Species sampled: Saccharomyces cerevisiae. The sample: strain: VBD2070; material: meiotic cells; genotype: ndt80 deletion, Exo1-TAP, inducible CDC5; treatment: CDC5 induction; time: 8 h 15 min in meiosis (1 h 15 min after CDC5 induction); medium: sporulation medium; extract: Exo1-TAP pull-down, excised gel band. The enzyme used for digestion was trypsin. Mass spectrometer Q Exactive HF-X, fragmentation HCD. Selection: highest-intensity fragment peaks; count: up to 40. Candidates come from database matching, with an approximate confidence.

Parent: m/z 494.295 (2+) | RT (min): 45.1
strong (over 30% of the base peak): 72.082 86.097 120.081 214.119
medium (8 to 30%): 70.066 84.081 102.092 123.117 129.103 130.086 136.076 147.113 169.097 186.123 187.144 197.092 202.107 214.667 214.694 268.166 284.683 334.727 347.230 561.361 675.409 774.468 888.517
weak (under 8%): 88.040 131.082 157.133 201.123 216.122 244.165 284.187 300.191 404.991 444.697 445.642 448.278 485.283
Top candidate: VNVNLTSIK - 0.99
Monoisotopic mass: 986.5760 Da | Source protein: DNA mismatch repair protein MLH1 (MLH1, P38920) | Taxon: Saccharomyces cerevisiae
Fragment annotation:
- y1, 147.11
- y3, 347.23
- y4, 448.28
- y5, 561.36
- y6, 675.41
- y7, 774.47
- y8, 888.52
- b2, 214.12
- y1-H2O, 129.10
- y1-NH3, 130.09
- b2-NH3, 197.09
- a2, 186.12
- internal SI, 201.12
- imm. V, 72.08
- imm. K-NH3, 84.08
- imm. L/I, 86.10